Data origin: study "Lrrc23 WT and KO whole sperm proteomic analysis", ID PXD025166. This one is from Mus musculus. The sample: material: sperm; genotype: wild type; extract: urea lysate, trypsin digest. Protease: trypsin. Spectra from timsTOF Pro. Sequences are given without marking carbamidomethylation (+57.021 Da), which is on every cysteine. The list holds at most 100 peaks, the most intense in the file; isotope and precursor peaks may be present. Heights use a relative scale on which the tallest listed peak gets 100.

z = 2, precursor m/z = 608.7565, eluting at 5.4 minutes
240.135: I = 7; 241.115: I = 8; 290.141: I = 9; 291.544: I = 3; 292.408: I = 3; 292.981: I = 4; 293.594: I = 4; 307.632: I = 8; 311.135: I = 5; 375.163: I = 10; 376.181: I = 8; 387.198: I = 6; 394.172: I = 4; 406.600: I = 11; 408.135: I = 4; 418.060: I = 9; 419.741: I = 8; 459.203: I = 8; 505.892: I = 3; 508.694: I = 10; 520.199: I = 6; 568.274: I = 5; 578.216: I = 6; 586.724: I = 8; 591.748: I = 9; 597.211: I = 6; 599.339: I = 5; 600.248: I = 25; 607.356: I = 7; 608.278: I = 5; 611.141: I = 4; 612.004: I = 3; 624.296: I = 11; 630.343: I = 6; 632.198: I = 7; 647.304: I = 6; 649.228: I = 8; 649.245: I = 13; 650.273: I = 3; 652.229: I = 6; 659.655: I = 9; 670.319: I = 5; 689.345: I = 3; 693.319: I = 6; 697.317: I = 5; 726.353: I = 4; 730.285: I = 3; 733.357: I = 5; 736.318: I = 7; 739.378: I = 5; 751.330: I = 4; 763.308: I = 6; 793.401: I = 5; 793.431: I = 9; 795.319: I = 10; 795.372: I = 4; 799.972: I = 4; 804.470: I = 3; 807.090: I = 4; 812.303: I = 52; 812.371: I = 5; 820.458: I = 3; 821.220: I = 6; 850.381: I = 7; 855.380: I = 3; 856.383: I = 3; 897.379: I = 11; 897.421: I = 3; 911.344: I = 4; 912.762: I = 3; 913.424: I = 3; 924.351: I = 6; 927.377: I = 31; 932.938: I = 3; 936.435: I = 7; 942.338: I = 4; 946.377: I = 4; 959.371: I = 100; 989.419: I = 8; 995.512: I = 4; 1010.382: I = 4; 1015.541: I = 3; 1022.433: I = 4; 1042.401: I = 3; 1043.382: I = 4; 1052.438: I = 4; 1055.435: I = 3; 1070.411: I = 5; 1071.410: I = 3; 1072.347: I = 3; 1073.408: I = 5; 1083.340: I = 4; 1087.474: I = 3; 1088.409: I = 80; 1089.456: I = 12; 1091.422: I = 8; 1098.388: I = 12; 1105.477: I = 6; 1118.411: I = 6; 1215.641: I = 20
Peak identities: 240.135 b2-H2O | 241.115 b2-NH3 | 290.141 y2 | 387.198 b3-H2O | 520.199 y4 | 568.274 b4 | 600.248 precursor-NH3++ | 649.245 y5 | 697.317 b5 | 795.319 b6-NH3 | 812.303 y6 | 927.377 b7 | 942.338 y7-NH3 | 959.371 y7 | 1042.401 b8 | 1070.411 y8-H2O | 1071.410 y8-H2O isotope | 1088.409 y8
Putative IDs:
1) KEFYEDDDR	0.99
PTMs: none
Elemental formula: C52H73N13O21
Theoretical neutral mass: 1215.5044 Da
Source protein: Leucine-rich repeat-containing protein 23 (Lrrc23, O35125)
Organism: Mus musculus
Order taken from the database: none